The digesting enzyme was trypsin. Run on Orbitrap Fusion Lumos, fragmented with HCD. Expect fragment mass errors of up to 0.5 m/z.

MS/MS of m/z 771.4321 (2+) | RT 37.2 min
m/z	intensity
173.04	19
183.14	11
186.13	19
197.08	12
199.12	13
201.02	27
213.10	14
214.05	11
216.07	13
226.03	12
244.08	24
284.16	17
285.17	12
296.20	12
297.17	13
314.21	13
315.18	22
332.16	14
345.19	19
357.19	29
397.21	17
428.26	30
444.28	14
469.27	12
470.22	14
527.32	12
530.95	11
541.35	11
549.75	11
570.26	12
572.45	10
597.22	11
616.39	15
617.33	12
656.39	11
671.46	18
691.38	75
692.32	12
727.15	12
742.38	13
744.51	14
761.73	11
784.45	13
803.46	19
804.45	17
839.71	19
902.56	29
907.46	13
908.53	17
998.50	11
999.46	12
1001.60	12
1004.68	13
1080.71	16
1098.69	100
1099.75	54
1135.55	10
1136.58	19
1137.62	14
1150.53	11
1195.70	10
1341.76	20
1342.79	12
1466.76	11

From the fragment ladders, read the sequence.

Precursor neutral mass is 1540.850 Da (m/z 771.4321, charge state 2+).

Here is the y series, read from the C-terminus and starting from water plus a proton (19.018):
y? 357.19: +338.17 = an unassigned stretch
y? 428.26: +71.07 = A
y? 527.32: +99.06 = V
y? 656.39: +129.07 = E
y? 803.46: +147.07 = F
y? 902.56: +99.10 = V
y? 1001.60: +99.04 = V
y? 1098.69: +97.09 = P
y? 1341.76: +243.07 = a gap that could be D + K/Q, or E + N, or G + W, or R + S
Delta mass, final y ion to intact peptide (MH+): 200.10 = a gap that could be A + E, or C + P, or L/I + S, or T + V

The b-ion series, read from the N-terminus, with a start of 1.007 (one proton):
b2 201.02: +200.01 = a gap that could be A + E, or C + P, or L/I + S, or T + V
b3 315.18: +114.16 = N
b4 444.28: +129.10 = E
b5 541.35: +97.07 = P

The steps fix [200.01 Da]NEPVVFEVA[338.17 Da], where a mass stands for residues that they leave open.

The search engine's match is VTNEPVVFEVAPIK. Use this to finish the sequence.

200.01 = VT (calculated 200.116)
338.17 = PIK (calculated 338.232)
The peptide's calculated mass is 1540.850 Da.

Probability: 98%
Assigned peaks:
y3 357.19
y4 428.26
y5 527.32
y6 656.39
y7 803.46
y8 902.56
y9 1001.60
y10 1098.69
y12 1341.76
y12^2 671.46
b2 201.02
b3 315.18
b4 444.28
b5 541.35
b2-H2O 183.14
b3-H2O 297.17
b9-NH3 998.50
y10 iso1 1099.75
y12 iso1 1342.79